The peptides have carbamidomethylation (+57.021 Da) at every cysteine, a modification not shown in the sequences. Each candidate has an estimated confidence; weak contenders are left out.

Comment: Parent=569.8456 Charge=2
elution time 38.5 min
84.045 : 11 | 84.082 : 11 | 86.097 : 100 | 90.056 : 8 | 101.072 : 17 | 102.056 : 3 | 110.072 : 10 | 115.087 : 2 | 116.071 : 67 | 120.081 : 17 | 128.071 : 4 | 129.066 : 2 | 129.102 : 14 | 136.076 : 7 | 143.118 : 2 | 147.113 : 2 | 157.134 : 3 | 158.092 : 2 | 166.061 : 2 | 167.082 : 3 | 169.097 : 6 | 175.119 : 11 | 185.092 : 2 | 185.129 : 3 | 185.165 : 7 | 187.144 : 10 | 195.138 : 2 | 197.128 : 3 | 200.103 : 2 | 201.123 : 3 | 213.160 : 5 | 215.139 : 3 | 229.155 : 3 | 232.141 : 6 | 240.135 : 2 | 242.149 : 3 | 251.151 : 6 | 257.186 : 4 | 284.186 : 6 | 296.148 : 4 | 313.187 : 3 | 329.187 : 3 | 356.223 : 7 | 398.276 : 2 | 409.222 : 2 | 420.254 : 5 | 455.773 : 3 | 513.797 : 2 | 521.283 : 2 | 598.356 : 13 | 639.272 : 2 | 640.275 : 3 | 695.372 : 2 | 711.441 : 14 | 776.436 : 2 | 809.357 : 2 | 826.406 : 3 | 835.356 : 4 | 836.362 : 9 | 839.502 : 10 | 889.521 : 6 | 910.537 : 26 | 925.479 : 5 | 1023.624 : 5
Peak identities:
  84.045 Imm-E-H2O
  84.082 Imm-K-NH3
  86.097 Imm-L/I
  101.072 Imm-Q
  102.056 Imm-E
  116.071 y1
  157.134 internal AI-CO
  185.129 internal AI
  200.103 internal QA
  229.155 y2
  242.149 internal IQ
  313.187 internal AIQ
  356.223 b7++
  398.276 b4
  420.254 b8++
  455.773 b9++
  598.356 b6
  711.441 b7
  839.502 b8
  910.537 b9
  1023.624 b10
Call: KAVVEAIQAIP (confident)
Modified residues: none | Chemical formula: C52H91N13O15 | Error: +0.8 ppm | Intensity explained: 60% | Bonds covered: 6 of 10 | From protein: Uncharacterized protein (MXAN_3989, Q1D5A4) | Protein's organism: Myxococcus xanthus | Observed mass: 1137.677 Da

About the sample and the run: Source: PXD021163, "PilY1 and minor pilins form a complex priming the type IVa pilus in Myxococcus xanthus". The biological source of the sample is Myxococcus xanthus DK 1622. Conditions of this sample: strain: DK1622 derivative. The peptides result from digestion with trypsin. For these measurements the instrument was Q Exactive.